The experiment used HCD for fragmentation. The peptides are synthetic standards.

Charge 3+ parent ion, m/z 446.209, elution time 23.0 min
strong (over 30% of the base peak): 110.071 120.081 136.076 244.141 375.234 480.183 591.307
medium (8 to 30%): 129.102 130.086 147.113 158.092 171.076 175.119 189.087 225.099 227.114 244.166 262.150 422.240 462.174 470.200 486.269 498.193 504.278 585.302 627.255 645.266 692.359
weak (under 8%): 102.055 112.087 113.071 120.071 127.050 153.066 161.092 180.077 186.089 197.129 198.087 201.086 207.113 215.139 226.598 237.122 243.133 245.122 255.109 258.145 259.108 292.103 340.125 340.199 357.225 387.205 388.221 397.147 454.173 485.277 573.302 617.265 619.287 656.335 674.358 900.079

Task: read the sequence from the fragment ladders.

A precursor at m/z 446.209 with charge 3+ means a neutral mass of 1335.605 Da.

The y series is read from the C-terminus and starts from water plus a proton (19.018):
y1 175.119: +156.101 = R
y2 262.150: +87.031 = S
y3 375.234: +113.084 = L/I
y4 504.278: +129.044 = E
y5 591.307: +87.029 = S
y6 692.359: +101.052 = T
MH+ - last y ion: 644.25 = a stretch of undetermined residues

b ions, from the N-terminus, starting at a proton (1.007):
b2 225.099: +224.092 = maybe H + S; order not shown
b3 340.125: +115.026 = D
b4 397.147: +57.022 = G
b5 498.193: +101.046 = T
b6 645.266: +147.073 = F

Sequence with mass gaps: (224.092 Da)DGTFTSELSR. L is written for L/I.

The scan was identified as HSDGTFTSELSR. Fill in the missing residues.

224.092 Da is HS, whose residues add up to 224.091.
The whole peptide comes to 1335.606 Da, against 1335.605 measured.

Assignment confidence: 0.99
Matched peaks:
mz,ion
120.081,imm. F
110.071,imm. H
244.141,y2-H2O
375.234,y3
480.183,b5-H2O
591.307,y5
498.193,b5
504.278,y4
225.099,b2
486.269,y4-H2O
189.087,internal-TS
645.266,b6
158.092,y1-NH3
175.119,y1
627.255,b6-H2O
692.359,y6
171.076,internal-TS-H2O
262.150,y2
470.200,a5
357.225,y3-H2O
215.139,internal-EL-CO
102.055,imm. E
617.265,a6
161.092,internal-TS-CO
397.147,b4
112.087,imm. R-NH3
340.125,b3
573.302,y5-H2O
245.122,y2-NH3
243.133,internal-EL